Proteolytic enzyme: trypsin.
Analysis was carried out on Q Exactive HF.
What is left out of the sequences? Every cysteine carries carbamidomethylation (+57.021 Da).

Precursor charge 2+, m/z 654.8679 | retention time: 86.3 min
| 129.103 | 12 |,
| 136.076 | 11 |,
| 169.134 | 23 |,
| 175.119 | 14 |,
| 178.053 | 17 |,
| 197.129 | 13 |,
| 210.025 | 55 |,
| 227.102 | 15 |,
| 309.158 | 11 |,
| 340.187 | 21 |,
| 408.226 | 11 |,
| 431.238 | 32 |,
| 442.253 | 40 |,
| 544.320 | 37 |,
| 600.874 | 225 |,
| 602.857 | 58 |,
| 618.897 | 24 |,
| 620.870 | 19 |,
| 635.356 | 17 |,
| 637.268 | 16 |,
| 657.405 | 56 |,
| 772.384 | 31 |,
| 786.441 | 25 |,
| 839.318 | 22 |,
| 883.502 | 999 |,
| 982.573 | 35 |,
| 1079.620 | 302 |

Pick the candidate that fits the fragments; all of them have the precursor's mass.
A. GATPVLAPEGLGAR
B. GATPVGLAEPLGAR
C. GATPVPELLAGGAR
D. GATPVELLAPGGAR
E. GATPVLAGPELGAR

C
Matched b and y fragment ions: 5 for A, 5 for B, 9 for C, 5 for D and 5 for E.

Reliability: confident
Peak annotations:
169.134 → int PV-CO
175.119 → y1
197.129 → int PV
227.102 → int PE
309.158 → b4-H2O
340.187 → int PEL
408.226 → b5-H2O
431.238 → y5
442.253 → y9²⁺
544.320 → y6
657.405 → y7
786.441 → y8
883.502 → y9
982.573 → y10
1079.620 → y11